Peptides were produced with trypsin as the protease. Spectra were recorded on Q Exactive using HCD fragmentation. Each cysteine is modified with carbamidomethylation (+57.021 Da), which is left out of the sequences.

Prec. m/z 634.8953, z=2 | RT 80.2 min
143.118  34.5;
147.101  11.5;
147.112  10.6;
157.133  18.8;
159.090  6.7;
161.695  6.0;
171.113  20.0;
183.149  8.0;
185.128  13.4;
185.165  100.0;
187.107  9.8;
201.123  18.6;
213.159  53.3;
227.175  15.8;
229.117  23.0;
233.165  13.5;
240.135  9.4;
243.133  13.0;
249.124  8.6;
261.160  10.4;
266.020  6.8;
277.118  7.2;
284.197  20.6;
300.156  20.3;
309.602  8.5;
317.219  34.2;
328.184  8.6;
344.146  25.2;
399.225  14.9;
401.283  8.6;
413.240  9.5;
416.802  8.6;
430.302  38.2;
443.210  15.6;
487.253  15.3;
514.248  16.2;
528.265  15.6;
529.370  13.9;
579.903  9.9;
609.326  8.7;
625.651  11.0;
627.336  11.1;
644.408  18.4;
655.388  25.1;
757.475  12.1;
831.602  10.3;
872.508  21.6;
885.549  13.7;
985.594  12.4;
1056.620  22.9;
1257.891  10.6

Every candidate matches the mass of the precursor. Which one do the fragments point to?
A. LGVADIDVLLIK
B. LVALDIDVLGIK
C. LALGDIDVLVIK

Answer: B (LVALDIDVLGIK). How many b and y ions match? 2 for A, 10 for B and 2 for C.

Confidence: 99%
What each peak is:
143.118 int VA-CO
147.112 y1
157.133 int AL-CO
171.113 int VA
185.128 int AL
185.165 a2
201.123 int LD-CO
213.159 b2
229.117 int LD
284.197 b3
300.156 int ALD
317.219 y3
328.184 int IDV
344.146 int DID
399.225 int VALD
413.240 int ALDI
430.302 y4
443.210 int DIDV
529.370 y5
757.475 y7
872.508 y8
985.594 y9
1056.620 y10